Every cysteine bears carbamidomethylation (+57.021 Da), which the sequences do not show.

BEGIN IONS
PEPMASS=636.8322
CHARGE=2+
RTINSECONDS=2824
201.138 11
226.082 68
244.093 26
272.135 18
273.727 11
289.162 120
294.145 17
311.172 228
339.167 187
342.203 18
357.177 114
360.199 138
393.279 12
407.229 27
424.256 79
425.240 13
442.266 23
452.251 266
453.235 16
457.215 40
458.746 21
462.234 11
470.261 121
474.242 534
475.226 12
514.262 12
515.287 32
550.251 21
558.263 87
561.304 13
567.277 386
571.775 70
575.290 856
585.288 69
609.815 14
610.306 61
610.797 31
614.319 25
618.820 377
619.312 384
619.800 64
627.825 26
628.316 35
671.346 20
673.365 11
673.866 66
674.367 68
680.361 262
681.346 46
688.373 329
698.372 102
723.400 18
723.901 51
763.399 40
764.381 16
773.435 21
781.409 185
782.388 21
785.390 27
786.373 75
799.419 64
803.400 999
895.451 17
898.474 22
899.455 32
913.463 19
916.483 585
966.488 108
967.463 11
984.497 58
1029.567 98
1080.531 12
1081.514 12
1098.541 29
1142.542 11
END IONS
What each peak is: b2-H2O = 226.082, b2 = 244.093, y2-NH3 = 272.135, y2 = 289.162, b3-H2O = 339.167, internal IID = 342.203, b3 = 357.177, y3 = 360.199, a4 = 442.266, b4-H2O = 452.251, b4-NH3 = 453.235, y4-NH3 = 457.215, y8²⁺ = 458.746, b4 = 470.261, y4 = 474.242, y9²⁺ = 515.287, y5-NH3 = 558.263, b5-H2O = 567.277, y5 = 575.290, b5 = 585.288, precursor-H2O²⁺ = 627.825, precursor-NH3²⁺ = 628.316, y6-NH3 = 671.346, b6-H2O = 680.361, b6-NH3 = 681.346, y6 = 688.373, b6 = 698.372, b7-H2O = 781.409, b7-NH3 = 782.388, y7-H2O = 785.390, y7-NH3 = 786.373, b7 = 799.419, y7 = 803.400, b8-H2O = 895.451, y8-H2O = 898.474, y8-NH3 = 899.455, b8 = 913.463, y8 = 916.483, b9-H2O = 966.488, b9 = 984.497, y9 = 1029.567, b10-H2O = 1080.531, b10-NH3 = 1081.514, b10 = 1098.541
Peptide call: ENIIDLTNANR (confidence 0.99)
PTMs: none
Chemical formula: C52H89N17O20
Calculated monoisotopic mass: 1271.6470 Da
Mass error: +2.3 ppm
Backbone bonds with an ion: 9 of 10
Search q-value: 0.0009
From protein: Major urinary protein 20 (Mup20, Q5FW60)
Protein positions: 165-175
Precursor neutral mass: 1271.650 Da
Residues whose order the peaks leave open: E1-N2

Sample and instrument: Sample origin: Mus musculus. Conditions of this sample: genotype: humanized sickle cell disease (Townes); material: urinary exosomes. Proteins were subjected to digestion with trypsin. MS instrument: LTQ Orbitrap | fragmentation: CID.